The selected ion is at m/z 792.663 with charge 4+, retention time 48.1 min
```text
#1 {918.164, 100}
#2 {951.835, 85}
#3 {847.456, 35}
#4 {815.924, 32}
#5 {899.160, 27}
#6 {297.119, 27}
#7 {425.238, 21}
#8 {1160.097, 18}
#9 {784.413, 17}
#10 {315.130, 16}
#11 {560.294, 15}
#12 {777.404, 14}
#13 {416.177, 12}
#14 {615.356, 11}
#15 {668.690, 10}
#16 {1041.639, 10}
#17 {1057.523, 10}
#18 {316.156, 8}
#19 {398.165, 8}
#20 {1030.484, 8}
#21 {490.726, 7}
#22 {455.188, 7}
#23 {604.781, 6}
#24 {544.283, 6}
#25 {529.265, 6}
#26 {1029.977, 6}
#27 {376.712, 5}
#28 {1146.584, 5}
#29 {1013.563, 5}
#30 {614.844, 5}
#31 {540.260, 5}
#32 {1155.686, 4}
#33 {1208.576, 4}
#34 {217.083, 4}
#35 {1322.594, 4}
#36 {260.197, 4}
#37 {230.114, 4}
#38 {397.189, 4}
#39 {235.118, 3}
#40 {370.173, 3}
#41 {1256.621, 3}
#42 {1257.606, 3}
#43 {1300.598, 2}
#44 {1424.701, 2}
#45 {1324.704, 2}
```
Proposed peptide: [+27.9949]-GTQTGGVEQTRLPAIPTNRPSEPHAQLQR 0.35
Measured neutral mass: 3166.623 Da
Peaks accounted for:
- 217.08: int SE
- 230.11: int TQ
- 235.12: int PH
- 297.12: b3-H2O
- 315.13: b3
- 376.71: y6^2
- 398.17: b4-H2O
- 416.18: b4
- 425.24: y7^2
- 455.19: b5-H2O
- 544.28: y14^3
- 615.36: y5
- 815.92: y14^2
- 899.16: y24^3
- 918.16: y25^3
- 951.84: y26^3
- 1160.10: b22^2
- 1256.62: b12
- 1424.70: b14

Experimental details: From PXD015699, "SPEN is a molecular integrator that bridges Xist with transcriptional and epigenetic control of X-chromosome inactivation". Sample: Mus musculus. Sample details: material: nuclear extract; extract: GFP-trap immunoprecipitate. Protease used: trypsin. How were the spectra acquired? On Q Exactive HF-X, using HCD.